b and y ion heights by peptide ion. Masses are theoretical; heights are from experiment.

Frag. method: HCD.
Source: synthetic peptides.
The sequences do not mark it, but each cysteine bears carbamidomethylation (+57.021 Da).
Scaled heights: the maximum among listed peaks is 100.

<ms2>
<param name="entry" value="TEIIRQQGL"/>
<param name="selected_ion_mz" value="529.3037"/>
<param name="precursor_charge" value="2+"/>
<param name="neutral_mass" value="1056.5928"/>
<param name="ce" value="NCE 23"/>
<peak_list>
<peak mz="231.098" y="100" assignment="b2"/>
<peak mz="827.510" y="100" assignment="y7"/>
<peak mz="714.426" y="67" assignment="y6"/>
<peak mz="601.342" y="43" assignment="y5"/>
<peak mz="344.182" y="37" assignment="b3"/>
<peak mz="414.259" y="24" assignment="y7^2"/>
<peak mz="869.484" y="22" assignment="b7"/>
<peak mz="189.123" y="17" assignment="y2"/>
<peak mz="435.246" y="14" assignment="b7^2"/>
<peak mz="463.756" y="14" assignment="b8^2"/>
<peak mz="613.367" y="11" assignment="b5"/>
<peak mz="741.425" y="10" assignment="b6"/>
<peak mz="457.266" y="8" assignment="b4"/>
<peak mz="926.505" y="7" assignment="b8"/>
<peak mz="132.102" y="5" assignment="y1"/>
<peak mz="317.182" y="4" assignment="y3"/>
<peak mz="445.241" y="4" assignment="y4"/>
<peak mz="956.552" y="4" assignment="y8"/>
<peak mz="478.780" y="2" assignment="y8^2"/>
</peak_list>
</ms2>

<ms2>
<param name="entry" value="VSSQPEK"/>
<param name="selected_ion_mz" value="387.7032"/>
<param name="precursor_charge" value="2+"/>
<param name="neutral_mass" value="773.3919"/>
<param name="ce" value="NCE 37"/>
<peak_list>
<peak mz="373.208" y="100" assignment="y3"/>
<peak mz="147.113" y="19" assignment="y1"/>
<peak mz="675.331" y="19" assignment="y6"/>
<peak mz="276.155" y="12" assignment="y2"/>
<peak mz="187.108" y="8" assignment="b2"/>
<peak mz="588.299" y="6" assignment="y5"/>
</peak_list>
</ms2>

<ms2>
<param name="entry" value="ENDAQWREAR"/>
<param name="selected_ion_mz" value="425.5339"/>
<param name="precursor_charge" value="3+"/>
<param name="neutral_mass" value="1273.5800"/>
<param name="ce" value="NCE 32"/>
<peak_list>
<peak mz="359.193" y="100" assignment="y5^2"/>
<peak mz="458.741" y="93" assignment="y7^2"/>
<peak mz="516.255" y="89" assignment="y8^2"/>
<peak mz="423.222" y="73" assignment="y6^2"/>
<peak mz="246.156" y="54" assignment="y2"/>
<peak mz="266.154" y="32" assignment="y4^2"/>
<peak mz="573.276" y="28" assignment="y9^2"/>
<peak mz="175.119" y="24" assignment="y1"/>
<peak mz="375.199" y="20" assignment="y3"/>
<peak mz="900.396" y="2" assignment="b7"/>
<peak mz="717.379" y="1" assignment="y5"/>
</peak_list>
</ms2>

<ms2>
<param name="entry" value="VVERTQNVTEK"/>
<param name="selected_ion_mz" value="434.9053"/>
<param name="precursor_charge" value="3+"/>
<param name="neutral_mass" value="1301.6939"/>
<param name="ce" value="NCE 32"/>
<peak_list>
<peak mz="552.786" y="100" assignment="y9^2"/>
<peak mz="602.320" y="99" assignment="y10^2"/>
<peak mz="147.113" y="23" assignment="y1"/>
<peak mz="377.203" y="21" assignment="y3"/>
<peak mz="276.155" y="13" assignment="y2"/>
<peak mz="488.265" y="12" assignment="y8^2"/>
<peak mz="199.144" y="11" assignment="b2"/>
<peak mz="827.437" y="10" assignment="b7"/>
<peak mz="590.314" y="5" assignment="y5"/>
<peak mz="476.271" y="4" assignment="y4"/>
<peak mz="819.421" y="3" assignment="y7"/>
<peak mz="414.222" y="2" assignment="b7^2"/>
<peak mz="713.394" y="2" assignment="b6"/>
</peak_list>
</ms2>

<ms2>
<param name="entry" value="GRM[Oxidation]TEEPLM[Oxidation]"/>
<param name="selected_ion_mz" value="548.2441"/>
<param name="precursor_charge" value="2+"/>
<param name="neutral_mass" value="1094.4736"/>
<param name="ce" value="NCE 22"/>
<peak_list>
<peak mz="930.435" y="100" assignment="b8"/>
<peak mz="720.298" y="97" assignment="b6"/>
<peak mz="166.053" y="91" assignment="y1"/>
<peak mz="376.190" y="86" assignment="y3"/>
<peak mz="409.179" y="20" assignment="b7^2"/>
<peak mz="591.255" y="16" assignment="b5"/>
<peak mz="465.721" y="13" assignment="b8^2"/>
<peak mz="505.233" y="9" assignment="y4"/>
<peak mz="279.137" y="8" assignment="y2"/>
<peak mz="817.351" y="5" assignment="b7"/>
<peak mz="462.213" y="2" assignment="b4"/>
<peak mz="361.165" y="1" assignment="b3"/>
</peak_list>
</ms2>

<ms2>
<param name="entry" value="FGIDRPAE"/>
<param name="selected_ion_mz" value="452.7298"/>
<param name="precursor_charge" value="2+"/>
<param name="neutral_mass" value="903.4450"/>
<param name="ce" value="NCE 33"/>
<peak_list>
<peak mz="757.384" y="100" assignment="y7"/>
<peak mz="587.278" y="42" assignment="y5"/>
<peak mz="700.362" y="32" assignment="y6"/>
<peak mz="472.251" y="16" assignment="y4"/>
<peak mz="205.097" y="12" assignment="b2"/>
<peak mz="316.150" y="9" assignment="y3"/>
<peak mz="148.060" y="3" assignment="y1"/>
<peak mz="589.309" y="3" assignment="b5"/>
</peak_list>
</ms2>

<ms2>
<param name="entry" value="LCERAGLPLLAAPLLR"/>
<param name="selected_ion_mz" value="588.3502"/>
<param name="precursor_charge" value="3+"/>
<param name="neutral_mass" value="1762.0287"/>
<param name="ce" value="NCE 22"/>
<peak_list>
<peak mz="640.414" y="100" assignment="y6"/>
<peak mz="498.340" y="77" assignment="y4"/>
<peak mz="562.318" y="74" assignment="b10^2"/>
<peak mz="505.776" y="69" assignment="b9^2"/>
<peak mz="597.837" y="62" assignment="b11^2"/>
<peak mz="569.377" y="48" assignment="y5"/>
<peak mz="800.408" y="42" assignment="b7"/>
<peak mz="482.321" y="41" assignment="y9^2"/>
<peak mz="753.498" y="39" assignment="y7"/>
<peak mz="449.234" y="38" assignment="b8^2"/>
<peak mz="1010.545" y="34" assignment="b9"/>
<peak mz="633.355" y="23" assignment="b12^2"/>
<peak mz="249.674" y="11" assignment="y4^2"/>
<peak mz="377.253" y="9" assignment="y7^2"/>
<peak mz="745.464" y="8" assignment="y14^2"/>
<peak mz="400.708" y="6" assignment="b7^2"/>
<peak mz="866.582" y="6" assignment="y8"/>
<peak mz="285.192" y="4" assignment="y5^2"/>
<peak mz="963.635" y="4" assignment="y9"/>
<peak mz="687.324" y="3" assignment="b6"/>
<peak mz="1123.629" y="3" assignment="b10"/>
<peak mz="1265.703" y="3" assignment="b12"/>
<peak mz="274.122" y="2" assignment="b2"/>
<peak mz="320.711" y="2" assignment="y6^2"/>
<peak mz="825.480" y="2" assignment="y15^2"/>
<peak mz="897.461" y="2" assignment="b8"/>
<peak mz="1194.666" y="2" assignment="b11"/>
</peak_list>
</ms2>

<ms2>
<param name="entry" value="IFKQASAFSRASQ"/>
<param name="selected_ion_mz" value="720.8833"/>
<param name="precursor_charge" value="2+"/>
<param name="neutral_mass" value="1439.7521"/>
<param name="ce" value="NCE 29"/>
<peak_list>
<peak mz="590.807" y="100" assignment="y11^2"/>
<peak mz="1052.512" y="82" assignment="y10"/>
<peak mz="924.453" y="80" assignment="y9"/>
<peak mz="853.416" y="61" assignment="y8"/>
<peak mz="664.341" y="36" assignment="y12^2"/>
<peak mz="766.384" y="33" assignment="y7"/>
<peak mz="517.313" y="29" assignment="b4"/>
<peak mz="695.347" y="26" assignment="y6"/>
<peak mz="1180.607" y="23" assignment="y11"/>
<peak mz="548.279" y="15" assignment="y5"/>
<peak mz="261.160" y="13" assignment="b2"/>
<peak mz="588.350" y="13" assignment="b5"/>
<peak mz="647.849" y="10" assignment="b12^2"/>
<peak mz="147.076" y="9" assignment="y1"/>
<peak mz="389.255" y="9" assignment="b3"/>
<peak mz="675.382" y="5" assignment="b6"/>
<peak mz="234.108" y="3" assignment="y2"/>
<peak mz="461.247" y="3" assignment="y4"/>
<peak mz="604.333" y="3" assignment="b11^2"/>
<peak mz="746.420" y="3" assignment="b7"/>
<peak mz="1294.690" y="3" assignment="b12"/>
<peak mz="568.814" y="2" assignment="b10^2"/>
<peak mz="893.488" y="2" assignment="b8"/>
<peak mz="1327.675" y="2" assignment="y12"/>
<peak mz="1136.621" y="1" assignment="b10"/>
</peak_list>
</ms2>

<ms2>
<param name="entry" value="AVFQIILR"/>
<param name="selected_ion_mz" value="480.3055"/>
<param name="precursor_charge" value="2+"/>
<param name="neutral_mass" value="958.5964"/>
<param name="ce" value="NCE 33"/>
<peak_list>
<peak mz="789.498" y="100" assignment="y6"/>
<peak mz="514.371" y="61" assignment="y4"/>
<peak mz="642.430" y="48" assignment="y5"/>
<peak mz="175.119" y="30" assignment="y1"/>
<peak mz="401.287" y="26" assignment="y3"/>
<peak mz="171.113" y="19" assignment="b2"/>
<peak mz="288.203" y="13" assignment="y2"/>
<peak mz="318.181" y="4" assignment="b3"/>
</peak_list>
</ms2>

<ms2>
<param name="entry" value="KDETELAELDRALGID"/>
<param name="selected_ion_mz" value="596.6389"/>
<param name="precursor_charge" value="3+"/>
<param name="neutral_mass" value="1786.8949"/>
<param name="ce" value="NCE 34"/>
<peak_list>
<peak mz="134.045" y="100" assignment="y1"/>
<peak mz="771.394" y="89" assignment="b14^2"/>
<peak mz="686.341" y="33" assignment="b12^2"/>
<peak mz="603.262" y="28" assignment="b5"/>
<peak mz="759.400" y="28" assignment="y7"/>
<peak mz="716.346" y="27" assignment="b6"/>
<peak mz="742.883" y="25" assignment="b13^2"/>
<peak mz="247.129" y="24" assignment="y2"/>
<peak mz="872.484" y="20" assignment="y8"/>
<peak mz="650.823" y="19" assignment="b11^2"/>
<peak mz="787.383" y="17" assignment="b7"/>
<peak mz="1001.526" y="11" assignment="y9"/>
<peak mz="244.129" y="10" assignment="b2"/>
<peak mz="827.936" y="10" assignment="b15^2"/>
<peak mz="916.426" y="10" assignment="b8"/>
<peak mz="304.150" y="9" assignment="y3"/>
<peak mz="373.172" y="7" assignment="b3"/>
<peak mz="644.373" y="7" assignment="y6"/>
<peak mz="474.219" y="4" assignment="b4"/>
<peak mz="417.234" y="3" assignment="y4"/>
<peak mz="1072.563" y="3" assignment="y10"/>
<peak mz="358.677" y="2" assignment="b6^2"/>
<peak mz="394.195" y="2" assignment="b7^2"/>
<peak mz="1144.537" y="2" assignment="b10"/>
<peak mz="458.717" y="1" assignment="b8^2"/>
<peak mz="1029.510" y="1" assignment="b9"/>
</peak_list>
</ms2>

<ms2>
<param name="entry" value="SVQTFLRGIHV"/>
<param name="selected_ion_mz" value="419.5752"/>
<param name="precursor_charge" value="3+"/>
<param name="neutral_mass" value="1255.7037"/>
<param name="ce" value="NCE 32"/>
<peak_list>
<peak mz="255.145" y="100" assignment="y2"/>
<peak mz="187.108" y="62" assignment="b2"/>
<peak mz="471.780" y="49" assignment="y8^2"/>
<peak mz="535.809" y="45" assignment="y9^2"/>
<peak mz="841.504" y="45" assignment="y7"/>
<peak mz="942.552" y="29" assignment="y8"/>
<peak mz="694.436" y="25" assignment="y6"/>
<peak mz="421.256" y="18" assignment="y7^2"/>
<peak mz="118.086" y="16" assignment="y1"/>
<peak mz="347.722" y="12" assignment="y6^2"/>
<peak mz="581.352" y="11" assignment="y5"/>
<peak mz="425.251" y="9" assignment="y4"/>
<peak mz="291.180" y="4" assignment="y5^2"/>
<peak mz="315.166" y="4" assignment="b3"/>
<peak mz="368.229" y="3" assignment="y3"/>
</peak_list>
</ms2>